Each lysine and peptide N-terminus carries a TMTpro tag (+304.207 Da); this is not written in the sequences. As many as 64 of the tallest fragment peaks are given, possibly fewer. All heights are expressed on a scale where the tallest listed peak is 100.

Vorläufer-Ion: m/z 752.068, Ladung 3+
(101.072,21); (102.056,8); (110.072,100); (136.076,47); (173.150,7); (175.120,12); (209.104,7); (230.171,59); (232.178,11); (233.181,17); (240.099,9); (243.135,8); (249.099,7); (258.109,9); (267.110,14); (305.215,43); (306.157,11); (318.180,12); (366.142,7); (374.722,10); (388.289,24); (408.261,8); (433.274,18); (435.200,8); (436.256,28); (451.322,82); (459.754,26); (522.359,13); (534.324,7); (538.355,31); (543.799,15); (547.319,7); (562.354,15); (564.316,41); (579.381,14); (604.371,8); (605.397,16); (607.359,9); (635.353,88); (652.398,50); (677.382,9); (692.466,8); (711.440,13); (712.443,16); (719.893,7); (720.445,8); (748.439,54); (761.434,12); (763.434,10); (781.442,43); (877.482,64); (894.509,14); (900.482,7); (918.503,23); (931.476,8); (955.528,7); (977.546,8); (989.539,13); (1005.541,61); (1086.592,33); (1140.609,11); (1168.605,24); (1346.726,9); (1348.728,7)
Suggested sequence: MQALEQYPAHENSK
ID confidence: 99%
Molecular formula: C86[13C]14H158N22[15N]4O30S
Calculated monoisotopic mass: 2253.1709 Da
Explained intensity: 74%
Cleavages seen: 13 of 13
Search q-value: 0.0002
Source protein: mRNA cap guanine-N(7) methyltransferase (Rnmt, Q9D0L8)
Location: 404-417
Species: Mus musculus
Labelled peaks: 101.072 is imm Q | 102.056 is imm E | 110.072 is imm H | 136.076 is imm Y | 209.104 is int AH | 240.099 is int EQ-H2O | 243.135 is int LE | 249.099 is int HE-H2O | 258.109 is int EQ | 267.110 is int HE | 305.215 is cleaved tag | 306.157 is int PAH | 408.261 is a1 | 435.200 is int PAHE | 436.256 is b1 | 451.322 is y1 | 459.754 is y5++ | 538.355 is y2 | 543.799 is y7++ | 564.316 is b2 | 607.359 is a3 | 635.353 is b3 | 652.398 is y3 | 720.445 is a4 | 748.439 is b4 | 763.434 is y4-H2O | 781.442 is y4 | 877.482 is b5 | 900.482 is y5-H2O | 918.503 is y5 | 977.546 is a6 | 989.539 is y6 | 1005.541 is b6 | 1086.592 is y7 | 1140.609 is a7 | 1168.605 is b7

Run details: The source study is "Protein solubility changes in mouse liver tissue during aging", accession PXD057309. Species: Mus musculus. Enzyme: trypsin. Instrument: Orbitrap Exploris 480 (fragmentation by HCD).